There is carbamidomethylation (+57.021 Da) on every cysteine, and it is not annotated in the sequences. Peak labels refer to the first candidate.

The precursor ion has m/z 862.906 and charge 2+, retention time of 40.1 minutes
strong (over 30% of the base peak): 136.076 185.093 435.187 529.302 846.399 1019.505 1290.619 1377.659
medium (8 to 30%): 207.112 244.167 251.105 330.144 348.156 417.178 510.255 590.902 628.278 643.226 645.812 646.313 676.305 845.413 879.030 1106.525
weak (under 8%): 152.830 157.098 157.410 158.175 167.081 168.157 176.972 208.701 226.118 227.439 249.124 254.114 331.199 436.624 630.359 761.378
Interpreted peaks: 136.076: imm. Y, 157.098: a2, 167.081: b2-H2O, 185.093: b2, 244.167: y2, 251.105: internal-SY, 330.144: b3-H2O, 331.199: y3, 348.156: b3, 417.178: b4-H2O, 435.187: b4, 510.255: y9 2+, 529.302: y5, 645.812: y12 2+, 1019.505: y9, 1106.525: y10, 1290.619: y12, 1377.659: y13
Best match: PSYSPSSPEYTPTSPK (confident)
Mods: none; Calculated mass: 1723.7941 Da; Intensity explained: 67%; Bond coverage: 8 of 15; From protein: DNA-directed RNA polymerase II subunit RPB1 (POLR2A, P24928); Observed mass: 1723.797 Da; Stretches of unproven order: P1-S2, P5-S6, P8-T11, P12-T13, P15-K16

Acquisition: This sample is of Homo sapiens origin. The fragmentation method was HCD.